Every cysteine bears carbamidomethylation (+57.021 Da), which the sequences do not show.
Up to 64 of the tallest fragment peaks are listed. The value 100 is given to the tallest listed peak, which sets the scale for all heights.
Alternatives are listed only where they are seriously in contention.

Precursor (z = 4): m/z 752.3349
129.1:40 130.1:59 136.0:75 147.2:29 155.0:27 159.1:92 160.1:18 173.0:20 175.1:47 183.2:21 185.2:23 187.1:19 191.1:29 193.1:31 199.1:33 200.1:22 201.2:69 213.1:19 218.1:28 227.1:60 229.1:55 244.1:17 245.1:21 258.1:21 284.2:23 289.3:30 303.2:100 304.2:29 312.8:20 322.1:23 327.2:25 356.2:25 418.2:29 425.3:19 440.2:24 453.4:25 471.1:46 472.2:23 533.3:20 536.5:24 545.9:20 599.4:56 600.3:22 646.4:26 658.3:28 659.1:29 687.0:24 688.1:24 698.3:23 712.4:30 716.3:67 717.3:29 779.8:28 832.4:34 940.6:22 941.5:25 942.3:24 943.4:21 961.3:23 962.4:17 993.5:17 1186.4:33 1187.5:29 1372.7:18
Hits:
  EDRWEPEEDVYWGPEQEWLDDKR (99%)
Elemental formula: C134H184N34O46; Calculated mass: 3005.3104 Da; Matched intensity: 42%; Bond coverage: 13 of 22; Organism: Mycolicibacterium smegmatis
Labelled peaks: 175.1 is y(1), 303.2 is y(2), 418.2 is y(3), 533.3 is y(4), 646.4 is y(5), 832.4 is y(6), 658.3 is y(10)^2, 687.0 is y(11)^2, 779.8 is y(12)^2, 245.1 is b(2), 201.2 is b(3)^2, 716.3 is b(5), 1186.4 is b(9), 227.1 is b(2)-18, 698.3 is b(5)-18, 1372.7 is y(11) or y(21)-18^2, 136.0 is Y immonium, 159.1 is W immonium, 717.3 is b(5) 13C, 1187.5 is b(9) 13C

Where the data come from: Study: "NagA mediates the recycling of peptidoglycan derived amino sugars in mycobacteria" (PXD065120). The sample derives from Mycolicibacterium smegmatis. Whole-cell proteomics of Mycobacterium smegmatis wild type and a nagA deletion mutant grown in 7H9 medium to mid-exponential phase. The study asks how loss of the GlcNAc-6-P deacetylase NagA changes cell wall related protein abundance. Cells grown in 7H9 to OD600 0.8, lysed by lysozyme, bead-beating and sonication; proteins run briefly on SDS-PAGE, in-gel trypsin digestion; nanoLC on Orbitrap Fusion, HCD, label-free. Recorded for this sample: material: whole cells; medium: Middlebrook 7H9; time: mid-exponential phase (OD600 0.8); genotype: nagA deletion mutant. Protease used: trypsin. Tandem mass spectra were obtained on Orbitrap Fusion. Fragment masses are of low resolution, good to about 0.5 m/z.